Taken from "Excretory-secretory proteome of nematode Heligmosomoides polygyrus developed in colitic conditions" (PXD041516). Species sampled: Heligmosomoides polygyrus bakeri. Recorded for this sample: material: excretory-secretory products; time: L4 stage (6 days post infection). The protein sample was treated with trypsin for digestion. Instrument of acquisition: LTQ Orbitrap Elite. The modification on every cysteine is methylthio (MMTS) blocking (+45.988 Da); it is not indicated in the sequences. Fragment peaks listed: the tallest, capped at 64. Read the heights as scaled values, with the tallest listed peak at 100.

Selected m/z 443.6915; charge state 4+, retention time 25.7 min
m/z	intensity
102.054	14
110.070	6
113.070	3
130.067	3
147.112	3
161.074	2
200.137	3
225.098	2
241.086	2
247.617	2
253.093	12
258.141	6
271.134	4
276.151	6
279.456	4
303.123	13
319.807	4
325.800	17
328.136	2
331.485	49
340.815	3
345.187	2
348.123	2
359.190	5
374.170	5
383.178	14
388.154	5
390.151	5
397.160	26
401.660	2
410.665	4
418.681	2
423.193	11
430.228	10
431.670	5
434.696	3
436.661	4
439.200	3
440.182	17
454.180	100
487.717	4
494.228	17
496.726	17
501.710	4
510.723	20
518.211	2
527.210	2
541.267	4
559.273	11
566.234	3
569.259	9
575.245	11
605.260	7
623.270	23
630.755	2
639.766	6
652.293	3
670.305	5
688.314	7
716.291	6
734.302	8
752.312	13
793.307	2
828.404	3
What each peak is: {"147.112": "y(1) +K", "423.193": "y(3) +M[Oxidation]E", "494.228": "y(4) +A", "247.617": "y(4)(2+)", "623.270": "y(5) +E", "752.312": "y(6) +E", "253.093": "b(2) +DH", "390.151": "b(3) +H", "527.210": "b(4) +H", "793.307": "b(6) +EH", "397.160": "b(6)(2+)", "454.180": "b(7)(2+) +N", "303.123": "b(7)(3+)", "510.723": "b(8)(2+) +I", "340.815": "b(8)(3+)", "575.245": "b(9)(2+) +E", "639.766": "b(10)(2+) +E", "130.067": "y(2)-NH3(2+)", "359.190": "y(3)-CH4SO", "430.228": "y(4)-CH4SO", "559.273": "y(5)-CH4SO", "605.260": "y(5)-H2O", "688.314": "y(6)-CH4SO", "734.302": "y(6)-H2O", "388.154": "b(6)-H2O(2+)", "566.234": "b(9)-H2O(2+)", "630.755": "b(10)-H2O(2+)", "225.098": "a(2)", "348.123": "internal EAM[Oxidation]", "518.211": "internal HEHN", "102.054": "Imm-E", "110.070": "Imm-H"}
Rank 1: DHHHEHNIEEAM[Oxidation]EK
Conf.: 99%
Modifications: oxidation on M12 | Theoretical neutral mass: 1770.7380 Da | Precursor error: -0.6 ppm | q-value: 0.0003 | Source protein: F-BAR domain-containing protein (HPBE_LOCUS9834, A0A3P7ZEG5) | Position in protein: 1475-1488 | Organism: Heligmosomoides polygyrus